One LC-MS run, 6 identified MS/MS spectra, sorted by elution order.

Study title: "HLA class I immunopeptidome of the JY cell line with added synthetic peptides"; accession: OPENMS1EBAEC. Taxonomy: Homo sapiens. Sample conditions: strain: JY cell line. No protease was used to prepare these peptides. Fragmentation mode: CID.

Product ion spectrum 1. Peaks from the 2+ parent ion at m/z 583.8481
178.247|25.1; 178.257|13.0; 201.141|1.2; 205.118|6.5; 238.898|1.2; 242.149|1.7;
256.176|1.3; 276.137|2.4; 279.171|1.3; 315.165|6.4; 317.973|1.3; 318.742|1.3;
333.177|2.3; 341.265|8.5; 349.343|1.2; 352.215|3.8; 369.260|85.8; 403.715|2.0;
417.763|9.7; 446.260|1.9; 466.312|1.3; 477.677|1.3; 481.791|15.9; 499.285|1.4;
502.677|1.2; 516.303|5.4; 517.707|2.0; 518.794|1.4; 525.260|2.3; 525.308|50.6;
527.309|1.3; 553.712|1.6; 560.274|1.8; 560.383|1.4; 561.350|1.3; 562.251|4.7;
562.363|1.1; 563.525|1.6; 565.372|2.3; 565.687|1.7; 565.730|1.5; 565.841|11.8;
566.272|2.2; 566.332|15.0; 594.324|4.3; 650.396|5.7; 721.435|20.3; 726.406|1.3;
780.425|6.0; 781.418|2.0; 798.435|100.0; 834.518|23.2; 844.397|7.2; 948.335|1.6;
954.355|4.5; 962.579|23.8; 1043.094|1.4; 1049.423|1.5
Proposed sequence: RVLPPSALQSV
Estimated confidence: very high
Cleavages seen: 8 of 10
Peaks accounted for:
178.247|25.1 [unknown]; 178.257|13.0 [unknown]; 201.141|1.2 [unknown]; 205.118|6.5 [y2]; 238.898|1.2 [unknown]; 242.149|1.7 [internal LQ];
256.176|1.3 [b2]; 276.137|2.4 [unknown]; 279.171|1.3 [unknown]; 315.165|6.4 [y3-H2O]; 317.973|1.3 [unknown]; 318.742|1.3 [unknown];
333.177|2.3 [y3]; 341.265|8.5 [a3]; 349.343|1.2 [unknown]; 352.215|3.8 [b7-H2O++]; 369.260|85.8 [b3]; 403.715|2.0 [unknown];
417.763|9.7 [b8++]; 446.260|1.9 [y4]; 466.312|1.3 [b4]; 477.677|1.3 [unknown]; 481.791|15.9 [b9++]; 499.285|1.4 [y5-H2O];
502.677|1.2 [unknown]; 516.303|5.4 [b10-H2O++]; 517.707|2.0 [unknown]; 518.794|1.4 [unknown]; 525.260|2.3 [unknown]; 525.308|50.6 [b10++];
527.309|1.3 [unknown]; 553.712|1.6 [unknown]; 560.274|1.8 [unknown]; 560.383|1.4 [unknown]; 561.350|1.3 [unknown]; 562.251|4.7 [unknown];
562.363|1.1 [unknown]; 563.525|1.6 [unknown]; 565.372|2.3 [unknown]; 565.687|1.7 [unknown]; 565.730|1.5 [unknown]; 565.841|11.8 [unknown];
566.272|2.2 [unknown]; 566.332|15.0 [unknown]; 594.324|4.3 [internal PPSALQ]; 650.396|5.7 [b6]; 721.435|20.3 [b7]; 726.406|1.3 [unknown];
780.425|6.0 [y8-H2O]; 781.418|2.0 [unknown]; 798.435|100.0 [y8]; 834.518|23.2 [b8]; 844.397|7.2 [unknown]; 948.335|1.6 [unknown];
954.355|4.5 [unknown]; 962.579|23.8 [b9]; 1043.094|1.4 [unknown]; 1049.423|1.5 [unknown]

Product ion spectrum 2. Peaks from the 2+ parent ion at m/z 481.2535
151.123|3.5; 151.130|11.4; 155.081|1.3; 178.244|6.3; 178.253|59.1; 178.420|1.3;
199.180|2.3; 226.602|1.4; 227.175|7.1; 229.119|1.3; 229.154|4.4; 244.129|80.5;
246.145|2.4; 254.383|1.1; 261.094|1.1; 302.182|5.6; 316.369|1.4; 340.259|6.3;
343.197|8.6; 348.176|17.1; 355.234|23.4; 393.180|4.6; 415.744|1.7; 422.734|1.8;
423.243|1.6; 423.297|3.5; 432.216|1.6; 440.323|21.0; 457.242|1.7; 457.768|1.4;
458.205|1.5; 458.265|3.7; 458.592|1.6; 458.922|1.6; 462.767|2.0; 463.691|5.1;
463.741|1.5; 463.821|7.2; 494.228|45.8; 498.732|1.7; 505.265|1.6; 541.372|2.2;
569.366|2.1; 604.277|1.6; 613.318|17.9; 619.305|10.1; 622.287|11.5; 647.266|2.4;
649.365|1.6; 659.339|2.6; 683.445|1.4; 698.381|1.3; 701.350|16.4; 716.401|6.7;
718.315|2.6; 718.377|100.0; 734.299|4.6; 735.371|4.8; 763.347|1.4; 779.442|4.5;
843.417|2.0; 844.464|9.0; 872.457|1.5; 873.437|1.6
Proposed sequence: LLYDNVPGA
Estimated confidence: very high
Cleavages seen: 5 of 8
Peaks accounted for:
151.123|3.5 [unknown]; 151.130|11.4 [unknown]; 155.081|1.3 [internal PG]; 178.244|6.3 [unknown]; 178.253|59.1 [unknown]; 178.420|1.3 [unknown];
199.180|2.3 [a2]; 226.602|1.4 [unknown]; 227.175|7.1 [b2]; 229.119|1.3 [unknown]; 229.154|4.4 [unknown]; 244.129|80.5 [y3];
246.145|2.4 [unknown]; 254.383|1.1 [unknown]; 261.094|1.1 [unknown]; 302.182|5.6 [unknown]; 316.369|1.4 [unknown]; 340.259|6.3 [unknown];
343.197|8.6 [y4]; 348.176|17.1 [unknown]; 355.234|23.4 [unknown]; 393.180|4.6 [unknown]; 415.744|1.7 [unknown]; 422.734|1.8 [unknown];
423.243|1.6 [unknown]; 423.297|3.5 [unknown]; 432.216|1.6 [unknown]; 440.323|21.0 [unknown]; 457.242|1.7 [y5]; 457.768|1.4 [unknown];
458.205|1.5 [unknown]; 458.265|3.7 [unknown]; 458.592|1.6 [unknown]; 458.922|1.6 [unknown]; 462.767|2.0 [unknown]; 463.691|5.1 [unknown];
463.741|1.5 [unknown]; 463.821|7.2 [unknown]; 494.228|45.8 [unknown]; 498.732|1.7 [unknown]; 505.265|1.6 [b4]; 541.372|2.2 [unknown];
569.366|2.1 [unknown]; 604.277|1.6 [unknown]; 613.318|17.9 [unknown]; 619.305|10.1 [b5]; 622.287|11.5 [unknown]; 647.266|2.4 [unknown];
649.365|1.6 [unknown]; 659.339|2.6 [unknown]; 683.445|1.4 [unknown]; 698.381|1.3 [unknown]; 701.350|16.4 [b6-NH3]; 716.401|6.7 [unknown];
718.315|2.6 [unknown]; 718.377|100.0 [b6]; 734.299|4.6 [unknown]; 735.371|4.8 [unknown]; 763.347|1.4 [unknown]; 779.442|4.5 [unknown];
843.417|2.0 [unknown]; 844.464|9.0 [unknown]; 872.457|1.5 [b8]; 873.437|1.6 [unknown]
Probably co-isolated: LLIGATM(ox)QV, 2+, precursor 481.27. Ions: y2 246.145, b3 340.259, y3 393.180, y4 494.228, b6 569.366, y6 622.287, b7 716.401, y7 735.371, b8 844.464

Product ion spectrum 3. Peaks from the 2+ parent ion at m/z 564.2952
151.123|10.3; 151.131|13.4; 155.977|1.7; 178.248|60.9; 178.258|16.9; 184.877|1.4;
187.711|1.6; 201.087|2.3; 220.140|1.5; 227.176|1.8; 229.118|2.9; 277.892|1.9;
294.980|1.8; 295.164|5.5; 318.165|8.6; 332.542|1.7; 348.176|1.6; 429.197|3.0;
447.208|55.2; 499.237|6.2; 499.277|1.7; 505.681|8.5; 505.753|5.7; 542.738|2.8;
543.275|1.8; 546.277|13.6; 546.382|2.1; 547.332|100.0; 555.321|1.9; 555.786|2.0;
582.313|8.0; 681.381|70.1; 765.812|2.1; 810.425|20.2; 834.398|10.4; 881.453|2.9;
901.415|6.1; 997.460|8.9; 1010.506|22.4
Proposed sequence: LLPEEVEAEV
Estimated confidence: very high
Cleavages seen: 6 of 9
Peaks accounted for:
151.123|10.3 [unknown]; 151.131|13.4 [unknown]; 155.977|1.7 [unknown]; 178.248|60.9 [unknown]; 178.258|16.9 [unknown]; 184.877|1.4 [unknown];
187.711|1.6 [unknown]; 201.087|2.3 [internal EA]; 220.140|1.5 [unknown]; 227.176|1.8 [b2]; 229.118|2.9 [y2-H2O]; 277.892|1.9 [unknown];
294.980|1.8 [unknown]; 295.164|5.5 [unknown]; 318.165|8.6 [y3]; 332.542|1.7 [unknown]; 348.176|1.6 [unknown]; 429.197|3.0 [y4-H2O];
447.208|55.2 [y4]; 499.237|6.2 [unknown]; 499.277|1.7 [unknown]; 505.681|8.5 [unknown]; 505.753|5.7 [unknown]; 542.738|2.8 [unknown];
543.275|1.8 [unknown]; 546.277|13.6 [y5]; 546.382|2.1 [unknown]; 547.332|100.0 [unknown]; 555.321|1.9 [unknown]; 555.786|2.0 [p-NH3++];
582.313|8.0 [b5]; 681.381|70.1 [b6]; 765.812|2.1 [unknown]; 810.425|20.2 [b7]; 834.398|10.4 [unknown]; 881.453|2.9 [b8];
901.415|6.1 [y8]; 997.460|8.9 [unknown]; 1010.506|22.4 [b9]

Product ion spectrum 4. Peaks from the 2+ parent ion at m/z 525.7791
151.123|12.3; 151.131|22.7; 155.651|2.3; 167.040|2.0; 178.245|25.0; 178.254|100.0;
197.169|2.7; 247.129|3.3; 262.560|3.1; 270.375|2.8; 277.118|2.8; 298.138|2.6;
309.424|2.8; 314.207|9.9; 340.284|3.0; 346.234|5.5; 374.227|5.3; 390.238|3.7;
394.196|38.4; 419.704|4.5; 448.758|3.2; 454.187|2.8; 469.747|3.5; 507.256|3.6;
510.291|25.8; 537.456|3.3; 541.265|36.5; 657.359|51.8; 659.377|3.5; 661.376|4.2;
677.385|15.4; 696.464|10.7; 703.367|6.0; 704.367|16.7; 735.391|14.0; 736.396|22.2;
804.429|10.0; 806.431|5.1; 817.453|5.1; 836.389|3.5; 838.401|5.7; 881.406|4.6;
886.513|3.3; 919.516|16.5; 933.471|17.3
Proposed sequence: VLPAEFFEV
Estimated confidence: very high
Cleavages seen: 5 of 8
Peaks accounted for:
151.123|12.3 [unknown]; 151.131|22.7 [unknown]; 155.651|2.3 [unknown]; 167.040|2.0 [unknown]; 178.245|25.0 [unknown]; 178.254|100.0 [unknown];
197.169|2.7 [unknown]; 247.129|3.3 [y2]; 262.560|3.1 [unknown]; 270.375|2.8 [unknown]; 277.118|2.8 [unknown]; 298.138|2.6 [internal PAE];
309.424|2.8 [unknown]; 314.207|9.9 [unknown]; 340.284|3.0 [unknown]; 346.234|5.5 [unknown]; 374.227|5.3 [unknown]; 390.238|3.7 [unknown];
394.196|38.4 [y3]; 419.704|4.5 [unknown]; 448.758|3.2 [unknown]; 454.187|2.8 [unknown]; 469.747|3.5 [unknown]; 507.256|3.6 [unknown];
510.291|25.8 [b5]; 537.456|3.3 [unknown]; 541.265|36.5 [y4]; 657.359|51.8 [b6]; 659.377|3.5 [unknown]; 661.376|4.2 [unknown];
677.385|15.4 [unknown]; 696.464|10.7 [unknown]; 703.367|6.0 [unknown]; 704.367|16.7 [unknown]; 735.391|14.0 [unknown]; 736.396|22.2 [unknown];
804.429|10.0 [b7]; 806.431|5.1 [unknown]; 817.453|5.1 [unknown]; 836.389|3.5 [unknown]; 838.401|5.7 [y7]; 881.406|4.6 [unknown];
886.513|3.3 [unknown]; 919.516|16.5 [unknown]; 933.471|17.3 [b8]
Probably co-isolated: YLITSVELL, 2+, precursor 525.81. Ions: y3 374.227, b3 390.238, y6 661.376, b6 677.385, b7 806.431, b8 919.516

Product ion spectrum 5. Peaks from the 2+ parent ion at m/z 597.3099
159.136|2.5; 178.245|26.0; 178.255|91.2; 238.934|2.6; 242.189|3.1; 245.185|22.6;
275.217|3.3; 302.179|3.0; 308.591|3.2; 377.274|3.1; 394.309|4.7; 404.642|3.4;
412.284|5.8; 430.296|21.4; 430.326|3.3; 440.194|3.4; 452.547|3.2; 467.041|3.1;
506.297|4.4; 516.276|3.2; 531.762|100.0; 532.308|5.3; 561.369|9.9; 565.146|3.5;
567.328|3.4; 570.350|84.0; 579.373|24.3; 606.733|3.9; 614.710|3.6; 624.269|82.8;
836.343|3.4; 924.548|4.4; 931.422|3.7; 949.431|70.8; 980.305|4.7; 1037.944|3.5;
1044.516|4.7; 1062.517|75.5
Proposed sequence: FLTDM(ox)PDILL
Estimated confidence: high
Cleavages seen: 4 of 9
Peaks accounted for:
159.136|2.5 [unknown]; 178.245|26.0 [unknown]; 178.255|91.2 [unknown]; 238.934|2.6 [unknown]; 242.189|3.1 [unknown]; 245.185|22.6 [y2];
275.217|3.3 [unknown]; 302.179|3.0 [unknown]; 308.591|3.2 [unknown]; 377.274|3.1 [unknown]; 394.309|4.7 [unknown]; 404.642|3.4 [unknown];
412.284|5.8 [unknown]; 430.296|21.4 [unknown]; 430.326|3.3 [unknown]; 440.194|3.4 [unknown]; 452.547|3.2 [unknown]; 467.041|3.1 [unknown];
506.297|4.4 [unknown]; 516.276|3.2 [unknown]; 531.762|100.0 [unknown]; 532.308|5.3 [unknown]; 561.369|9.9 [unknown]; 565.146|3.5 [unknown];
567.328|3.4 [unknown]; 570.350|84.0 [y5]; 579.373|24.3 [unknown]; 606.733|3.9 [unknown]; 614.710|3.6 [unknown]; 624.269|82.8 [b5];
836.343|3.4 [b7]; 924.548|4.4 [unknown]; 931.422|3.7 [b8-H2O]; 949.431|70.8 [b8]; 980.305|4.7 [unknown]; 1037.944|3.5 [unknown];
1044.516|4.7 [unknown]; 1062.517|75.5 [b9]

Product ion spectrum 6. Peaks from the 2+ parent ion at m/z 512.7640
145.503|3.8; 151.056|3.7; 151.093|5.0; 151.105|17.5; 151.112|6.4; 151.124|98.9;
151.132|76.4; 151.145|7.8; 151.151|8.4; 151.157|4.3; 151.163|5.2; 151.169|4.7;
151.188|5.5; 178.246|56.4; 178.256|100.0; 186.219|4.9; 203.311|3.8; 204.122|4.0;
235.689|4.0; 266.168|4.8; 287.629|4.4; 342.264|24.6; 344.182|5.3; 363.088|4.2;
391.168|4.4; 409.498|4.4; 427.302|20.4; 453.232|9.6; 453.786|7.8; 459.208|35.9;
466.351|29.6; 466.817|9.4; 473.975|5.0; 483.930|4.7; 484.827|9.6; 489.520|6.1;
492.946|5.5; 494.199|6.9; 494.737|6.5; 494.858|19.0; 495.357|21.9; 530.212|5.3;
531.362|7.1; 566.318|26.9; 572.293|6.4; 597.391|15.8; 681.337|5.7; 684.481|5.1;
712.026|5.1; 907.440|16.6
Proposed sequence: (pyro)-QLLDLDPEV
Estimated confidence: high
Cleavages seen: 4 of 8
Peaks accounted for:
145.503|3.8 [unknown]; 151.056|3.7 [unknown]; 151.093|5.0 [unknown]; 151.105|17.5 [unknown]; 151.112|6.4 [unknown]; 151.124|98.9 [unknown];
151.132|76.4 [unknown]; 151.145|7.8 [unknown]; 151.151|8.4 [unknown]; 151.157|4.3 [unknown]; 151.163|5.2 [unknown]; 151.169|4.7 [unknown];
151.188|5.5 [unknown]; 178.246|56.4 [unknown]; 178.256|100.0 [unknown]; 186.219|4.9 [unknown]; 203.311|3.8 [unknown]; 204.122|4.0 [unknown];
235.689|4.0 [unknown]; 266.168|4.8 [unknown]; 287.629|4.4 [unknown]; 342.264|24.6 [unknown]; 344.182|5.3 [y3]; 363.088|4.2 [unknown];
391.168|4.4 [unknown]; 409.498|4.4 [unknown]; 427.302|20.4 [unknown]; 453.232|9.6 [b4]; 453.786|7.8 [unknown]; 459.208|35.9 [y4];
466.351|29.6 [unknown]; 466.817|9.4 [unknown]; 473.975|5.0 [unknown]; 483.930|4.7 [unknown]; 484.827|9.6 [unknown]; 489.520|6.1 [unknown];
492.946|5.5 [unknown]; 494.199|6.9 [unknown]; 494.737|6.5 [unknown]; 494.858|19.0 [unknown]; 495.357|21.9 [unknown]; 530.212|5.3 [unknown];
531.362|7.1 [unknown]; 566.318|26.9 [b5]; 572.293|6.4 [y5]; 597.391|15.8 [unknown]; 681.337|5.7 [unknown]; 684.481|5.1 [unknown];
712.026|5.1 [unknown]; 907.440|16.6 [b8]